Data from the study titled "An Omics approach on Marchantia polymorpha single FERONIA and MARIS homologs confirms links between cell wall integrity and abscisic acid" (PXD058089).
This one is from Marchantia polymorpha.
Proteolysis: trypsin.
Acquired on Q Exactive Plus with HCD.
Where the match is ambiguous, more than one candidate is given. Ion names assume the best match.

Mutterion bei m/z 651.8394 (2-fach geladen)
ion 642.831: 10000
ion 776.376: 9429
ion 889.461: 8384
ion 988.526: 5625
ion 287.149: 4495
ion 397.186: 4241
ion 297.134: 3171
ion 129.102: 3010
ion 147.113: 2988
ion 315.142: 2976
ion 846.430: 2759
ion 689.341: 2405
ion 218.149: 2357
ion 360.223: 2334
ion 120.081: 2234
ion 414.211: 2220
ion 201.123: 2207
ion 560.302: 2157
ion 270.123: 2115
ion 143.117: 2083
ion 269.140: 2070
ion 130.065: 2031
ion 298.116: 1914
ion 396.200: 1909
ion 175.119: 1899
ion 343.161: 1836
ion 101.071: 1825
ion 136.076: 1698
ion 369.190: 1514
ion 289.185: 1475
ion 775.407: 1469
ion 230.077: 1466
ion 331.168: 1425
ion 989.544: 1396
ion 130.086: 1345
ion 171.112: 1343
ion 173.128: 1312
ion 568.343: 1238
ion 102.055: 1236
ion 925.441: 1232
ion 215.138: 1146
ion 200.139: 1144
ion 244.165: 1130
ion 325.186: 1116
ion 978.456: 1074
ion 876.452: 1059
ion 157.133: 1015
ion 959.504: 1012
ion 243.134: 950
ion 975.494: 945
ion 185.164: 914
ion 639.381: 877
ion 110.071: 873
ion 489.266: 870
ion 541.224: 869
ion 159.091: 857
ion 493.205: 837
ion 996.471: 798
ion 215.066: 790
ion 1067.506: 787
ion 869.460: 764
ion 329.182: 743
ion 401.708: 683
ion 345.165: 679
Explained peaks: 101.071 = a1+ | 102.055 = immonium E | 129.102 = y1-H2O+ | 130.086 = y1-NH3+ | 147.113 = y1+ | 159.091 = immonium W | 200.139 = y2-H2O+ | 201.123 = y2-NH3+ | 218.149 = y2+ | 287.149 = a2+ | 289.185 = y3+ | 297.134 = b2-H2O+ | 298.116 = b2-NH3+ | 315.142 = b2+ | 343.161 = AEAA internal | 360.223 = y4+ | 396.200 = b3-H2O+ | 397.186 = b3-NH3+ | 414.211 = b3+ | 489.266 = y5+ | 560.302 = y6+ | 642.831 = p-H2O++ | 689.341 = y7+ | 776.376 = y8+ | 889.461 = y9+ | 925.441 = b8-H2O+ | 988.526 = y10+ | 996.471 = b9-H2O+ | 1067.506 = b10-H2O+
ID: QWVLSEAEAAAK - near certain
Molecular formula: C58H91N15O19
Cleavages seen: 10 of 11